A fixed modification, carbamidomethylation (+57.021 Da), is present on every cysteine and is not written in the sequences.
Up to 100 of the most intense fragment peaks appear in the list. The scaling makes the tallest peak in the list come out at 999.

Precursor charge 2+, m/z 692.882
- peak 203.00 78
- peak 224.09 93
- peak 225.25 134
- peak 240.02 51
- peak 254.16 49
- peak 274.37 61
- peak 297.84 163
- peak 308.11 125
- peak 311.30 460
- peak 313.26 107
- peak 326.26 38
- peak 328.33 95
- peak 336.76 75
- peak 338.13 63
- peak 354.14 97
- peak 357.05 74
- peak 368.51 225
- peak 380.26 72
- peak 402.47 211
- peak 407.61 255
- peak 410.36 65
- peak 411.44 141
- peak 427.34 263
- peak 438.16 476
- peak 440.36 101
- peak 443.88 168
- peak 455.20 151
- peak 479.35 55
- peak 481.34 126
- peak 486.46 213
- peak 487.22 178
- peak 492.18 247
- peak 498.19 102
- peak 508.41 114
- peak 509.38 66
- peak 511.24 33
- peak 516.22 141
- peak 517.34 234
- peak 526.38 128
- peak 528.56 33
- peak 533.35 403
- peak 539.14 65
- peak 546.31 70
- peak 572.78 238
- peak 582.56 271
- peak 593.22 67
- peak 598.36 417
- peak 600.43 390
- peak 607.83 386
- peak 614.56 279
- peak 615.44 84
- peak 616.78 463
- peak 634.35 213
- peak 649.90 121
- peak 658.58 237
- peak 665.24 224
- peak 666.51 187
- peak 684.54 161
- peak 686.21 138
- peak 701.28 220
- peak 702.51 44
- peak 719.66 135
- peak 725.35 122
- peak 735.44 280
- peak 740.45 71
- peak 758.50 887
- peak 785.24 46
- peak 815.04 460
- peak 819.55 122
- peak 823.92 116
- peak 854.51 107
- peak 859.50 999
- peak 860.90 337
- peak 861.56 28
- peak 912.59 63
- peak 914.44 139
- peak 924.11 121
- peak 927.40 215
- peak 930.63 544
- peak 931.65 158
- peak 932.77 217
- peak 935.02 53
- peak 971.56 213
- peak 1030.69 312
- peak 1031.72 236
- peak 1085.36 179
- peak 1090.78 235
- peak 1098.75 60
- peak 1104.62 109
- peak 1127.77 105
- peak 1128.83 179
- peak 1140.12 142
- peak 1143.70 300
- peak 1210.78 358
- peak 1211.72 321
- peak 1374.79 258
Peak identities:
- 274.37: y2 +VR
- 402.47: y3 +K
- 517.34: y4 +D
- 614.56: y5 +P
- 758.50: y7 +GS
- 859.50: y8 +T
- 930.63: y9 +A
- 1143.70: y11 +NV
- 607.83: y12^2+ +A
- 526.38: b6
- 1210.78: b13
- 740.45: y7-18
- 912.59: y9-18
- 338.13: b4-18
- 508.41: b6-18
- 666.51: b8-18
- 328.33: a4
- 427.34: a5
- 615.44: y5 iso1
- 931.65: y9 iso1
- 1211.72: b13 iso1
Suggested sequence: GLANVATGSPDKVR
Confidence: 0.99
Mods: none; Calculated mass: 1383.7470 Da; Matched intensity: 31%; Cleavages seen: 10 of 13; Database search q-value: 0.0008; Observed mass: 1383.749 Da

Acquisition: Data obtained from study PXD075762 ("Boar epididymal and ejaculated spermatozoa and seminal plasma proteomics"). Sample species: Sus scrofa domesticus. Conditions of this sample: strain: Pietrain; material: epididymal spermatozoa; health: mature fertile; fraction: gel band 20; extract: SDS extraction, SDS-PAGE in-gel tryptic digest. The protease used was trypsin. Instrument used: LTQ Orbitrap Velos. Fragmentation used: CID. Expect fragment mass errors of up to 0.5 m/z.